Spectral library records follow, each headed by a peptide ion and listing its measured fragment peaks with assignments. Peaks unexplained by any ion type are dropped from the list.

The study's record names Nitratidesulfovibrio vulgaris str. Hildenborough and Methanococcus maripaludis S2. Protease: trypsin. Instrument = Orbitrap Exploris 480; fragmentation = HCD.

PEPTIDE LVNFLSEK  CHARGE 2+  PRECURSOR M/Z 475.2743
836.455 -- 278 = y7 | 819.432 -- 28 = y7-NH3 | 737.386 -- 999 = y6 | 720.359 -- 113 = y6-NH3 | 719.373 -- 26 = y6-H2O | 623.343 -- 173 = y5 | 462.237 -- 33 = NFLS internal | 458.261 -- 23 = y4-H2O |
375.204 -- 107 = NFL internal | 363.189 -- 253 = y3 | 361.188 -- 26 = VNF internal | 345.178 -- 18 = y3-H2O | 327.205 -- 42 = b3 | 276.156 -- 37 = y2 | 262.120 -- 94 = NF internal | 261.160 -- 11 = FL internal |
258.146 -- 26 = y2-H2O | 234.125 -- 54 = NF-CO internal | 214.121 -- 25 = VN internal | 213.161 -- 182 = b2 | 201.124 -- 14 = LS internal | 185.166 -- 778 = a2 | 147.113 -- 49 = y1 | 130.087 -- 16 = y1-NH3 |
129.103 -- 47 = y1-H2O | 120.081 -- 21 = F immonium
Posterior probability: 99%